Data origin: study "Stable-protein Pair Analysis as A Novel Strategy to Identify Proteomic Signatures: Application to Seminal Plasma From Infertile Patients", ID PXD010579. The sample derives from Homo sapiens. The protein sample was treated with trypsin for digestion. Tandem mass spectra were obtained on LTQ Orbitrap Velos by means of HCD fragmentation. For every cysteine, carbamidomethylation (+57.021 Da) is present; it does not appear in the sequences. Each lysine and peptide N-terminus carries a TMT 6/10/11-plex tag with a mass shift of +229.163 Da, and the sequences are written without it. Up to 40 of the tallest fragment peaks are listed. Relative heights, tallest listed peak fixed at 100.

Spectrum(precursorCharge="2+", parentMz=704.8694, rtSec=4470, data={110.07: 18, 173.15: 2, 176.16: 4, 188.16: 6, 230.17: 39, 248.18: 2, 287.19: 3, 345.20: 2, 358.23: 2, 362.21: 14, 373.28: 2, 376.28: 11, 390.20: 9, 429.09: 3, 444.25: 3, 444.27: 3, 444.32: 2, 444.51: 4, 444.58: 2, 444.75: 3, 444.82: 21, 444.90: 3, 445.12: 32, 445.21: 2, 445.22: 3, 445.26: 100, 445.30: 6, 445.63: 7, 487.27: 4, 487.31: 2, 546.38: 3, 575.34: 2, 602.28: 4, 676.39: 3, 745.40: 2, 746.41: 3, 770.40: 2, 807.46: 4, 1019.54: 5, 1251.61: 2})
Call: CPDTCGIK, 0.50 or none of these, 0.50
Annotated peaks: whole tag (230.17); y4-NH3++ (345.20); a1 (362.21); y1 (376.28); b1 (390.20); y3 (546.38); b3 (602.28); y5 (807.46); y7 (1019.54)